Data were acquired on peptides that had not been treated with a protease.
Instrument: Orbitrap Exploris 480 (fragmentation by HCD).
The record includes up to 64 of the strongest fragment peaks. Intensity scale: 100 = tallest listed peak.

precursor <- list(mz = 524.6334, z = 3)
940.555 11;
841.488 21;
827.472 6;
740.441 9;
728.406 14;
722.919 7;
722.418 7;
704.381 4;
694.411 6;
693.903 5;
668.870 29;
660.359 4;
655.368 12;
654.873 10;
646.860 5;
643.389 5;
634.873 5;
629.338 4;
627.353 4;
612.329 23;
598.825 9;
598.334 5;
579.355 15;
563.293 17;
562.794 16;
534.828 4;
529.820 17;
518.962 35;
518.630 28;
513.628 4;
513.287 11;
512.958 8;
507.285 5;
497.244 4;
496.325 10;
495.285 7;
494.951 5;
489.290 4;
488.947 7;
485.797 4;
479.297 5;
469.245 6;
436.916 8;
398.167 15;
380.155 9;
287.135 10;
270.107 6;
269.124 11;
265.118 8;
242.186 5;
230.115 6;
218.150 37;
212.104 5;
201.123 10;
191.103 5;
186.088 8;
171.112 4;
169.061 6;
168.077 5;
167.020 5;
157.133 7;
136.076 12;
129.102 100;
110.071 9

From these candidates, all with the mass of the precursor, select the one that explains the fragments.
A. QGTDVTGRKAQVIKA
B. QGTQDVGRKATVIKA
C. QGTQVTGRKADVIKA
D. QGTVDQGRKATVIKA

Answer: C
b and y ion matches: 6 for A, 7 for B, 9 for C and 6 for D.

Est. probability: 99%
Peak assignments:
168.08  b2-18
169.06  b2-17
186.09  b2
201.12  y2-17
212.10  int. TQ-18
218.15  y2
230.12  int. TQ
242.19  int. IK
269.12  b3-18
270.11  b3-17
287.14  b3
398.17  b4-17
479.30  y9^2
518.63  precursor-18^3
518.96  precursor-17^3
529.82  y10^2
562.79  b11-18^2
563.29  b11-18^2 13C
579.36  y11^2
612.33  b12-18^2
634.87  y12-17^2
643.39  y12^2
668.87  b13-18^2
693.90  y13^2
722.42  y14^2
722.92  y14^2 13C
940.56  y9-17